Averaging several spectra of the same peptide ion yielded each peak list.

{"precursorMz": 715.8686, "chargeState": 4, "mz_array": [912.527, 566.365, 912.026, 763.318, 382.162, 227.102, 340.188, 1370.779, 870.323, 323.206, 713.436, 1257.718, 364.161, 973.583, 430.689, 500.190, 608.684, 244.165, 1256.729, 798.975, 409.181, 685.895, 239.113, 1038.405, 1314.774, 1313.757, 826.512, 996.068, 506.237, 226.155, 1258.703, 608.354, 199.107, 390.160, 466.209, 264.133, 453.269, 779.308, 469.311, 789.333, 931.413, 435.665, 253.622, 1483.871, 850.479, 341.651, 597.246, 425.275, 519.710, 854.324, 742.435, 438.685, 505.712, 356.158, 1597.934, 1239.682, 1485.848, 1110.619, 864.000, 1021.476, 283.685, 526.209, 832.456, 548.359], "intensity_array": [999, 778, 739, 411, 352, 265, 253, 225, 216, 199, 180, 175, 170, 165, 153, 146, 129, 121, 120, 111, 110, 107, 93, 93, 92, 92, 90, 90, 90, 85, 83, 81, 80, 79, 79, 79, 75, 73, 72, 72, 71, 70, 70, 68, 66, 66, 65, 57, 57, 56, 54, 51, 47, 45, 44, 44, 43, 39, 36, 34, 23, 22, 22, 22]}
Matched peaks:
y2 +PK 244.165
y4 +PK 469.311
y5 +P 566.365
y5²⁺ 283.685
y6 +F 713.436
y7 +L 826.512
y8 +F 973.583
y11 +PSV 1256.729
y12 +G 1313.757
y13 +G 1370.779
y13²⁺ 685.895
y14 +L 1483.871
y14²⁺ 742.435
y15²⁺ +L 798.975
y17²⁺ +PE 912.026
y17³⁺ 608.354
y19²⁺ +PA 996.068
b2 +TH 239.113
b4 +TC[Carbamidomethyl] 500.190
b5 +P 597.246
b7 +P[Oxidation]C[Carbamidomethyl] 870.323
b7²⁺ 435.665
b9 +PA 1038.405
b9²⁺ 519.710
y2-H2O 226.155
int. PE-CO 199.107
int. PE 227.102
int. PPK 323.206
int. PEL 340.188
int. PELL 453.269
y17³⁺ 13C 608.684
y17²⁺ 13C 912.527
y11 13C 1257.718
y11 13C2 1258.703
y12 13C 1314.774
First choice: THTC[Carbamidomethyl]PP[Oxidation]C[Carbamidomethyl]PAPELLGGPSVFLFPPKPK
Confidence: 0.85
Other candidates: THTC[Carbamidomethyl]P[Oxidation]PC[Carbamidomethyl]PAPELLGGPSVFLFPPKPK [0.15]
Positional isomers that this scan does not fully resolve.
Calculated monoisotopic mass: 2859.4452 Da; Bond coverage: 16 of 25; Residues whose order the peaks leave open: T1-H2, T3-C4, P6-C7, P8-A9, P10-E11, P16-V18, P23-K24, P25-K26

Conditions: Precursor fragmentation: HCD.